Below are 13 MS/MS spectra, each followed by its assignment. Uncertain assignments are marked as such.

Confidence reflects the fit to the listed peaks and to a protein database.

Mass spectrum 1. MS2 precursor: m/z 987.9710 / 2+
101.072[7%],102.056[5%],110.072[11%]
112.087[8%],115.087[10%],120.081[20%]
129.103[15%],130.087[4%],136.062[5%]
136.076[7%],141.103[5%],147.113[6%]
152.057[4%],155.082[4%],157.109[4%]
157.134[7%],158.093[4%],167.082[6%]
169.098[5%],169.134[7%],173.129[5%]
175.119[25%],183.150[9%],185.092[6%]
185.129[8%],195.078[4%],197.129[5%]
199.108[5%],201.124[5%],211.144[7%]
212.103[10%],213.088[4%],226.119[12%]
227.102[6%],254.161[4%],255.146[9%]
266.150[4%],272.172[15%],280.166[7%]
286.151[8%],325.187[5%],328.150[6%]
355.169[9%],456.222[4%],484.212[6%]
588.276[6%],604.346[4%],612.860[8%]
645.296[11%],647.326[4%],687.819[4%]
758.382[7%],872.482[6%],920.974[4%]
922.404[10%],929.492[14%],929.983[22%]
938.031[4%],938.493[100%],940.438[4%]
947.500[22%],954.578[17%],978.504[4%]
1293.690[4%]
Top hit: RES(ph)EVSHDAALGASVIPR picked at isotope +1 0.75; alternatively something unlisted 0.25
Ions assigned: [(175.119, "y1"), (272.172, "y2"), (954.578, "y10"), (1293.690, "y13"), (286.151, "b2"), (157.109, "y1-H2O"), (158.093, "y1-NH3"), (254.161, "y2-H2O"), (255.146, "y2-NH3"), (355.169, "b3-H3PO4"), (484.212, "b4-H3PO4"), (922.404, "b8-H3PO4"), (938.493, "prec-H3PO4++"), (102.056, "imm. E"), (110.072, "imm. H"), (112.087, "imm. R-NH3")]

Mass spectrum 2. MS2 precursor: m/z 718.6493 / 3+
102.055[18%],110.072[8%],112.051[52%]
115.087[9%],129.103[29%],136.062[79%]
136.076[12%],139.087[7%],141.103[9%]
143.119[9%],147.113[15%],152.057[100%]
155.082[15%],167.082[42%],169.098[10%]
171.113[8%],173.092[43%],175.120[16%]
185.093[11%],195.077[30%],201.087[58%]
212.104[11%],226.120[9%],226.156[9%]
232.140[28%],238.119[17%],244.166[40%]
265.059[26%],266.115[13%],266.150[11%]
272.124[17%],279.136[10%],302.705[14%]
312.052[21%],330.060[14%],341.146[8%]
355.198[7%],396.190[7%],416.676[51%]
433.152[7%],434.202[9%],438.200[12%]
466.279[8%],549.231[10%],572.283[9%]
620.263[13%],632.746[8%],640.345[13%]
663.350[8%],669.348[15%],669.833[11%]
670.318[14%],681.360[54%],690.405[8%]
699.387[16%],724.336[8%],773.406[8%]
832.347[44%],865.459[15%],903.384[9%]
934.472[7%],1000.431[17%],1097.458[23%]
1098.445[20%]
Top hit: AEAAS(ph)PVSERVNT(ph)PPNEPK picked at isotope +1 0.75; alternatively AEAAS(ph)PVS(ph)ERVNTPPNEPK picked at isotope +1 0.15
The site of the modification is ambiguous.
Species: Neurospora crassa
Ions assigned (best match): [(147.113, "y1"), (244.166, "y2"), (681.360, "y6"), (724.336, "y12++"), (201.087, "b2"), (272.124, "b3"), (129.103, "y1-H2O"), (226.156, "y2-H2O"), (355.198, "y3-H2O"), (663.350, "y6-H2O"), (773.406, "y14-H3PO4++"), (173.092, "a2"), (341.146, "int. PNE"), (438.200, "int. PPNE"), (102.055, "imm. E")]

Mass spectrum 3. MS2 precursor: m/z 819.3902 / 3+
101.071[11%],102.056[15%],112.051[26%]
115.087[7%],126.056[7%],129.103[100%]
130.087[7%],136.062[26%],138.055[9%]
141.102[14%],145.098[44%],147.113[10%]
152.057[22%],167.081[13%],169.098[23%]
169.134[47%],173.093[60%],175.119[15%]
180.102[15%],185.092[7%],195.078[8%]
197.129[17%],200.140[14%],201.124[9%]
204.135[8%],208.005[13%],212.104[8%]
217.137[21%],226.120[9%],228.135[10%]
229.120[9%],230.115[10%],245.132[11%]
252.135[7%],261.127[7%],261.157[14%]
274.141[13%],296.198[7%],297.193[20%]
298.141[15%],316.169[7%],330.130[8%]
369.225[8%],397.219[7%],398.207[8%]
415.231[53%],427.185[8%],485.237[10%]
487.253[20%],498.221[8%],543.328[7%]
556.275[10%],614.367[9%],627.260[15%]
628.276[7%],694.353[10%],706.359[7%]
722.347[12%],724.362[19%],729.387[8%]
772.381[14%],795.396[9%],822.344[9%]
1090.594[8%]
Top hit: GLSSAANTAQRKLDQNLDDET(ph)K picked at isotope +1 0.30; alternatively GLSSAANT(ph)AQRKLDQNLDDETK picked at isotope +1 0.10; alternatively GLSS(ph)AANTAQRKLDQNLDDETK picked at isotope +1 0.10; alternatively GLS(ph)SAANTAQRKLDQNLDDETK picked at isotope +1 0.05; alternatively something unlisted 0.45
The site of the modification is ambiguous.
Ions assigned (best match): [(147.113, "y1"), (487.253, "b6"), (129.103, "y1-H2O"), (130.087, "y1-NH3"), (180.102, "y3-H3PO4++"), (627.260, "y10-NH3++"), (398.207, "b5-H2O"), (101.071, "imm. Q"), (102.056, "imm. E")]

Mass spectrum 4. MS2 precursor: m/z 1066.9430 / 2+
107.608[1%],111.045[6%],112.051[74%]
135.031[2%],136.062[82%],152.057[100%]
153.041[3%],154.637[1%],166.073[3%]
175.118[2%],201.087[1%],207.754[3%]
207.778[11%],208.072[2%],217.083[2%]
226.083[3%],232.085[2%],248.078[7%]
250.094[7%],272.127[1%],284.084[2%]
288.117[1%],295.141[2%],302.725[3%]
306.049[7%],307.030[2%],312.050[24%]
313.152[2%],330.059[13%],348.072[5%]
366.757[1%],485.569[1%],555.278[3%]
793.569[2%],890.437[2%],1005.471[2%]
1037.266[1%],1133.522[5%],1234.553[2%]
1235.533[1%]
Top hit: SEAEASAT(ph)ATGADTDNANTVR picked at isotope +1 0.40; alternatively SEAEAS(ph)ATATGADTDNANTVR picked at isotope +1 0.30; alternatively SEAEASATAT(ph)GADTDNANTVR picked at isotope +1 0.05; alternatively something unlisted 0.25
The site of the modification is ambiguous.
Ions assigned (best match): [(175.118, "y1"), (890.437, "y8"), (1005.471, "y9"), (1133.522, "y11"), (1234.553, "y12"), (217.083, "b2"), (288.117, "b3")]

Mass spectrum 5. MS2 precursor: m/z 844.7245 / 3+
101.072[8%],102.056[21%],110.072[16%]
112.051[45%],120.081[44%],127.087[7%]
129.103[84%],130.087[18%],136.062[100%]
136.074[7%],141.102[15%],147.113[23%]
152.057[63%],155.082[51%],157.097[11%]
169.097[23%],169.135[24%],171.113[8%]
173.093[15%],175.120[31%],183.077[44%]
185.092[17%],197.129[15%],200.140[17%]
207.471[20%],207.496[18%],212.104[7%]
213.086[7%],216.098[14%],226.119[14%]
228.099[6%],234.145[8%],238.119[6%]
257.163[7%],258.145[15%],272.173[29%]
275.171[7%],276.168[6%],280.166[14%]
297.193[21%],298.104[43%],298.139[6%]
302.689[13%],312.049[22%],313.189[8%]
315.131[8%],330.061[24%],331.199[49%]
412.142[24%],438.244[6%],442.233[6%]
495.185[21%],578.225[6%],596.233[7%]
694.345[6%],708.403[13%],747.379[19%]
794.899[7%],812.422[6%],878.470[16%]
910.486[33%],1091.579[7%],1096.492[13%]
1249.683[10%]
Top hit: no reliable match

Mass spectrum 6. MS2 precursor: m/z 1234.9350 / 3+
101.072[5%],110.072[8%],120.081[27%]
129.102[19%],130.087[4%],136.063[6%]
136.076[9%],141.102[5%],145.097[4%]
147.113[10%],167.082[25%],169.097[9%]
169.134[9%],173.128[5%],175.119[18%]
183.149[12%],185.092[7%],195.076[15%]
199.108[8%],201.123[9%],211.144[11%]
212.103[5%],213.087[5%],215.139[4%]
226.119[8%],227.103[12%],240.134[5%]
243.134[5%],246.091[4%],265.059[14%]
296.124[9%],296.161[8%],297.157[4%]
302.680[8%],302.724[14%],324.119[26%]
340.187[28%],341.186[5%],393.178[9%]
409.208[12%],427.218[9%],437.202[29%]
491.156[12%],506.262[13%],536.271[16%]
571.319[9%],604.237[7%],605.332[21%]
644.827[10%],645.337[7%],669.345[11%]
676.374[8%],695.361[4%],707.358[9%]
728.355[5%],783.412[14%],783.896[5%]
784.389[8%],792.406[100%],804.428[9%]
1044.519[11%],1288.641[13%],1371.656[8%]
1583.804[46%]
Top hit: TAPS(ph)PELVAQPLESIEIFDPPTPEAQRPSTTSSK picked at isotope +2 0.30; alternatively TAPS(ph)PELVAQ(deam)PLESIEIFDPPTPEAQRPSTTSSK picked at isotope +1 0.10; alternatively TAPSPELVAQPLES(ph)IEIFDPPTPEAQRPSTTSSK picked at isotope +2 0.10; alternatively T(ph)APSPELVAQPLESIEIFDPPTPEAQRPSTTSSK picked at isotope +2 0.05; alternatively something unlisted 0.45
Ions assigned (best match): [(147.113, "y1"), (707.358, "y7"), (1288.641, "y12"), (644.827, "y12++"), (1583.804, "y15"), (792.406, "y15++"), (1044.519, "y19++"), (129.102, "y1-H2O"), (130.087, "y1-NH3"), (783.896, "y15-NH3++"), (145.097, "a2"), (296.161, "int. PPT"), (297.157, "int. AQP"), (340.187, "int. PEL"), (427.218, "int. PLES"), (491.156, "int. PS(ph)PE"), (604.237, "int. PS(ph)PEL"), (669.345, "int. PLESIE"), (101.072, "imm. Q"), (120.081, "imm. F")]

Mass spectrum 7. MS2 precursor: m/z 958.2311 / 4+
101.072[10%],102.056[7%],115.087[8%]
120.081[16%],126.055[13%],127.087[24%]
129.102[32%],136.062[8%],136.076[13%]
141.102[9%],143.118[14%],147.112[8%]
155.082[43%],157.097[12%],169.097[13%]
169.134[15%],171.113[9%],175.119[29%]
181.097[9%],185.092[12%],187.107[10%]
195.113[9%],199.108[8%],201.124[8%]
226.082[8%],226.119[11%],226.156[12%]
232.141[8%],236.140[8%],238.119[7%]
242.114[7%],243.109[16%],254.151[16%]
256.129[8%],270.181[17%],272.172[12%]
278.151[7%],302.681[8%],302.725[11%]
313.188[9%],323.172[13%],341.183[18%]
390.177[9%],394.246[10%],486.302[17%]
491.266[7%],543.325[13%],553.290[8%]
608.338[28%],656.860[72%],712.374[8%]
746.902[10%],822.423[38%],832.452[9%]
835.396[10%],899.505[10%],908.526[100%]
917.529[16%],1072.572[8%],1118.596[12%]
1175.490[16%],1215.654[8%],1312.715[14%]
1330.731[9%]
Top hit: GPVSPAPSIQQQSKT(ph)PPVVASTPT(ph)PPPAKPTAPSHGR picked at isotope +2 0.20; alternatively GPVSPAPSIQQQSKTPPVVAST(ph)PT(ph)PPPAKPTAPSHGR picked at isotope +2 0.10; alternatively GPVSPAPSIQQQSKT(ph)PPVVAST(ph)PTPPPAKPTAPSHGR picked at isotope +2 0.10; alternatively GPVSPAPS(ph)IQQQSKTPPVVASTPT(ph)PPPAKPTAPSHGR picked at isotope +2 0.10; alternatively something unlisted 0.50
The site of the modification is ambiguous.
Ions assigned (best match): [(175.119, "y1"), (232.141, "y2"), (553.290, "y5"), (822.423, "y8"), (1118.596, "y11"), (1215.654, "y12"), (608.338, "y12++"), (1312.715, "y13"), (656.860, "y13++"), (155.082, "b2"), (254.151, "b3"), (341.183, "b4"), (746.902, "y15-H3PO4++"), (236.140, "b3-H2O"), (323.172, "b4-H2O"), (491.266, "b6-H2O"), (127.087, "a2"), (226.156, "a3"), (313.188, "a4"), (238.119, "int. SPA-H2O"), (256.129, "int. SPA"), (270.181, "int. VVA"), (394.246, "int. PPAK"), (101.072, "imm. Q")]

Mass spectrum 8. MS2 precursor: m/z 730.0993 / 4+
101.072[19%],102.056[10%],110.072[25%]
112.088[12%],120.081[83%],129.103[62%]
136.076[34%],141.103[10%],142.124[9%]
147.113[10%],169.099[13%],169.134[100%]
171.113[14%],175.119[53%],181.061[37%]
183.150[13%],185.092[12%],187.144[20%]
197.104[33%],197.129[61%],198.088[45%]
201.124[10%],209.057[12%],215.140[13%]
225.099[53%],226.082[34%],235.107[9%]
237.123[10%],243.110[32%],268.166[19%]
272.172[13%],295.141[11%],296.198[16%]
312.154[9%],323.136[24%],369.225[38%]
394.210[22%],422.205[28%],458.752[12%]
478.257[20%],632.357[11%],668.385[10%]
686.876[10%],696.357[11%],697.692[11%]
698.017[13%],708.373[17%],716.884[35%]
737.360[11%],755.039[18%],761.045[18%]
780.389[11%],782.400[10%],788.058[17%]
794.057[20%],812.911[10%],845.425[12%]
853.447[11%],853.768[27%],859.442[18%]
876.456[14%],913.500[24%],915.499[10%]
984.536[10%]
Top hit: QNPVVASEAES(ph)AADDRRPYRPGTPPR picked at isotope +1 0.20; alternatively QNPVVASEAESAADDRRPYRPGT(ph)PPR picked at isotope +1 0.20; alternatively QNPVVASEAESAADDRRPY(ph)RPGTPPR picked at isotope +1 0.10; alternatively QNPVVAS(ph)EAESAADDRRPYRPGTPPR picked at isotope +1 0.10; alternatively something unlisted 0.40
The site of the modification is ambiguous.
Ions assigned (best match): [(175.119, "y1"), (272.172, "y2"), (369.225, "y3"), (243.110, "b2"), (225.099, "b2-H2O"), (226.082, "b2-NH3"), (323.136, "b3-NH3"), (422.205, "b4-NH3"), (101.072, "a1"), (296.198, "int. PVV"), (102.056, "imm. E"), (112.088, "imm. R-NH3"), (136.076, "imm. Y")]

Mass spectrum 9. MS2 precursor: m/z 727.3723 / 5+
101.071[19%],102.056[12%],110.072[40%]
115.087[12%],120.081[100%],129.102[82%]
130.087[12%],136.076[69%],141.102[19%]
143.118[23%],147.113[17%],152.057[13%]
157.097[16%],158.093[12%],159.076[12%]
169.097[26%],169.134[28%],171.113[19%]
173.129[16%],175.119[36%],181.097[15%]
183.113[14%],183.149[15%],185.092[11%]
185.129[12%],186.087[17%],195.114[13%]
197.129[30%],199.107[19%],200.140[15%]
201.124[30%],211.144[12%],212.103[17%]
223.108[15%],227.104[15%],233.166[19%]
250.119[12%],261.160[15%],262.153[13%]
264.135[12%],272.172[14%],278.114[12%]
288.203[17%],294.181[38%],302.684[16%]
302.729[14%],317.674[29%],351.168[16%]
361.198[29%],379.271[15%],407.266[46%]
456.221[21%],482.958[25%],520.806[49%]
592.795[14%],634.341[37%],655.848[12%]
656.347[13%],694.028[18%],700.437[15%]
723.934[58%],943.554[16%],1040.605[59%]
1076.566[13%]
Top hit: YS(ph)PAPPASRPTSSGYTPTTSVPPVLPPVLPHQPR picked at isotope +1 0.20; alternatively YSPAPPASRPTSSGYT(ph)PTTSVPPVLPPVLPHQPR picked at isotope +1 0.10; alternatively YSPAPPASRPTSSGY(ph)TPTTSVPPVLPPVLPHQPR picked at isotope +1 0.05; alternatively something unlisted 0.65
The site of the modification is ambiguous.
Ions assigned (best match): [(175.119, "y1"), (272.172, "y2"), (634.341, "y5"), (317.674, "y5++"), (943.554, "y8"), (1040.605, "y9"), (520.806, "y9++"), (723.934, "y13++"), (482.958, "y13+++"), (158.093, "y1-NH3"), (294.181, "int. VPP"), (407.266, "int. PPVL"), (101.071, "imm. Q"), (110.072, "imm. H"), (136.076, "imm. Y")]

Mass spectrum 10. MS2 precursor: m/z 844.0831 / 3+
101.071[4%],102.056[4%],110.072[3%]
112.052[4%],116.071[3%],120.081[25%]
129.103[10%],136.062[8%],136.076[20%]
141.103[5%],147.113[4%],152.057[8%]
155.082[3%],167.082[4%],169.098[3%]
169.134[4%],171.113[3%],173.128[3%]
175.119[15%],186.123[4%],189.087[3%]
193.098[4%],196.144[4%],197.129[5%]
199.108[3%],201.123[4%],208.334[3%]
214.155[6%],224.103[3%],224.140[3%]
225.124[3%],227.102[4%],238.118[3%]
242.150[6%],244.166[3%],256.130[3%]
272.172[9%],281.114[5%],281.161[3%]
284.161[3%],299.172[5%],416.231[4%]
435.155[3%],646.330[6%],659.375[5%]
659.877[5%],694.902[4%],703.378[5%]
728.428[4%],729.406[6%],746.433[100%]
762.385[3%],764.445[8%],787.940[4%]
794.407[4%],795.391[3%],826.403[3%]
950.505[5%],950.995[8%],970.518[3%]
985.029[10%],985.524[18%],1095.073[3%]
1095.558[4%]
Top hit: QLGYPS(ph)GGNSVAPPRPTQPLQQR picked at isotope +2 0.75; alternatively something unlisted 0.25
Ions assigned: [(175.119, "y1"), (659.375, "y11++"), (787.940, "y14++"), (242.150, "b2"), (299.172, "b3"), (950.505, "y8-NH3"), (985.029, "y19-H3PO4++"), (1095.073, "y21-H3PO4++"), (224.140, "b2-H2O"), (225.124, "b2-NH3"), (281.161, "b3-H2O"), (101.071, "a1"), (214.155, "a2"), (136.076, "imm. Y"), (659.877, "y11++ isotope"), (985.524, "y19-H3PO4++ isotope")]

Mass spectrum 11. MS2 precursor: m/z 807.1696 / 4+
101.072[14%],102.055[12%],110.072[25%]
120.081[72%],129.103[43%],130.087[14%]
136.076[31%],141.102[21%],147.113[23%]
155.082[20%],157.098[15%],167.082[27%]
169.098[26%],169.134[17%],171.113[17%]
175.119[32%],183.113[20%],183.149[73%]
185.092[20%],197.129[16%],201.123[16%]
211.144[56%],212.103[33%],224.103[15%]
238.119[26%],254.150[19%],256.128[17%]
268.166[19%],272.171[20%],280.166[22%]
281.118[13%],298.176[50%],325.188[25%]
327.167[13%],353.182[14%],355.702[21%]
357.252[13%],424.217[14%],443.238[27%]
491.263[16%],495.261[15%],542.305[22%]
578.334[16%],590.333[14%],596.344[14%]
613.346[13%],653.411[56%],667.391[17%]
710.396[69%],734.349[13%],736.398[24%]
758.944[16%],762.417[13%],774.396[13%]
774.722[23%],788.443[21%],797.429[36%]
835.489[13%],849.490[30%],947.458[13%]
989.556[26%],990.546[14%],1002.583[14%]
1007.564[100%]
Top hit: VAT(ph)PNISALPLS(ph)PGSPGIVTAIPLSPAVGNPR picked at isotope +2 0.40; alternatively VAT(ph)PNISALPLSPGS(ph)PGIVTAIPLSPAVGNPR picked at isotope +2 0.35; alternatively VATPNIS(ph)ALPLS(ph)PGSPGIVTAIPLSPAVGNPR picked at isotope +2 0.05; alternatively VATPNIS(ph)ALPLSPGS(ph)PGIVTAIPLSPAVGNPR picked at isotope +2 0.05; alternatively something unlisted 0.15
The site of the modification is ambiguous.
Species: Neurospora crassa
Ions assigned (best match): [(175.119, "y1"), (272.171, "y2"), (443.238, "y4"), (542.305, "y5"), (613.346, "y6"), (710.396, "y7"), (355.702, "y7++"), (797.429, "y8"), (1007.564, "y10"), (596.344, "y12++"), (171.113, "b2"), (947.458, "b9"), (989.556, "y10-H2O"), (990.546, "y10-NH3"), (254.150, "b3-H3PO4"), (578.334, "b6-H3PO4"), (736.398, "b8-H3PO4"), (849.490, "b9-H3PO4"), (238.119, "int. SPA-H2O"), (256.128, "int. SPA"), (268.166, "int. PGI"), (280.166, "int. PLS-H2O"), (298.176, "int. PLS"), (325.188, "int. PNI")]

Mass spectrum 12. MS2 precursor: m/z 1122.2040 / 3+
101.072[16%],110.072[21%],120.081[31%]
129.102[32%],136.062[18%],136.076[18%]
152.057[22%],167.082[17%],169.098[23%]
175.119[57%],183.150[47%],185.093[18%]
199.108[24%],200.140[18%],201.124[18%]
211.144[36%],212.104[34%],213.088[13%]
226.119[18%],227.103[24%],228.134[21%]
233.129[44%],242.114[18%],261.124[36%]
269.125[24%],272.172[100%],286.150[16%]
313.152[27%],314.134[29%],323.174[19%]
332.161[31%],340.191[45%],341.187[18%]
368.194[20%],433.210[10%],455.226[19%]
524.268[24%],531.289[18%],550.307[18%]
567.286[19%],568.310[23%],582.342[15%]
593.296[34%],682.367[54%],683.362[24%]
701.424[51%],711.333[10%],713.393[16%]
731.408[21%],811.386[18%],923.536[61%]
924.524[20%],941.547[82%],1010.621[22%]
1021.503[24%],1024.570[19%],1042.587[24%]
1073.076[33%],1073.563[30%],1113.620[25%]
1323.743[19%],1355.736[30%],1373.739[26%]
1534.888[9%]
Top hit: LSPNGVSPGGVS(ph)PTDVMGNGSPYATPISLTASPR picked at isotope +1 0.30; alternatively LSPNGVSPGGVSPTDVMGNGS(ph)PYATPISLTASPR picked at isotope +1 0.30; alternatively LSPNGVS(ph)PGGVSPTDVMGNGSPYATPISLTASPR picked at isotope +1 0.20; alternatively something unlisted 0.20
The site of the modification is ambiguous.
Species: Neurospora crassa
Ions assigned (best match): [(175.119, "y1"), (272.172, "y2"), (531.289, "y5"), (731.408, "y7"), (941.547, "y9"), (1042.587, "y10"), (1113.620, "y11"), (1373.739, "y13"), (201.124, "b2"), (568.310, "b6"), (341.187, "y3-H2O"), (713.393, "y7-H2O"), (923.536, "y9-H2O"), (924.524, "y9-NH3"), (1024.570, "y10-H2O"), (1355.736, "y13-H2O"), (550.307, "b6-H2O"), (212.104, "int. PGG"), (242.114, "int. SPG"), (269.125, "int. PNG"), (314.134, "int. PTD"), (332.161, "int. PYA"), (368.194, "int. PNGV"), (433.210, "int. PYAT"), (455.226, "int. PNGVS"), (136.076, "imm. Y")]

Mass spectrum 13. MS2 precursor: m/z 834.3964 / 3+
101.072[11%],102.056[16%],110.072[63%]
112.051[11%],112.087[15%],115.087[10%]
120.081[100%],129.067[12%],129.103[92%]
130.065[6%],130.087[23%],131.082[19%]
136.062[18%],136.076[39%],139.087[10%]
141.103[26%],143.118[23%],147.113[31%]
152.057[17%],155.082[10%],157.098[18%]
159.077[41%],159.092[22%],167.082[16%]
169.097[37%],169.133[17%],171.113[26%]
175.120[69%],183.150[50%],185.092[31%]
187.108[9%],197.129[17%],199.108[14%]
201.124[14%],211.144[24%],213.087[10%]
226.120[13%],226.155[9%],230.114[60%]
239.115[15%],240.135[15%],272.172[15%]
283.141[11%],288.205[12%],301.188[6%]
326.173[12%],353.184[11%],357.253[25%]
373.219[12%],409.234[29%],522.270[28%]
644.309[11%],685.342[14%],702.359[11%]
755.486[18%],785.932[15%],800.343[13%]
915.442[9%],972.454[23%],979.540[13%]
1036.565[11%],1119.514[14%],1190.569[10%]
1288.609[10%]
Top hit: HTTS(ph)LPTPLPSPAFGTEFEPHR picked at isotope +2 0.50; alternatively HTTSLPT(ph)PLPSPAFGTEFEPHR picked at isotope +2 0.15; alternatively HTT(ph)SLPTPLPSPAFGTEFEPHR picked at isotope +2 0.15; alternatively HTTSLPTPLPS(ph)PAFGTEFEPHR picked at isotope +2 0.10
The site of the modification is ambiguous.
Species: Neurospora crassa
Ions assigned (best match): [(175.120, "y1"), (409.234, "y3"), (685.342, "y5"), (915.442, "y7"), (972.454, "y8"), (1119.514, "y9"), (1190.569, "y10"), (644.309, "y11++"), (239.115, "b2"), (522.270, "b5-H3PO4"), (800.343, "b7-H2O"), (353.184, "int. PSPA"), (102.056, "imm. E"), (110.072, "imm. H"), (112.087, "imm. R-NH3"), (120.081, "imm. F")]

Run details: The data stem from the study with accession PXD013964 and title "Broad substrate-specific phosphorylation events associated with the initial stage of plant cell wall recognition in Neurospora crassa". The biological material was derived from Neurospora crassa. The proteins had been digested by trypsin. Mass spectrometer: Q Exactive.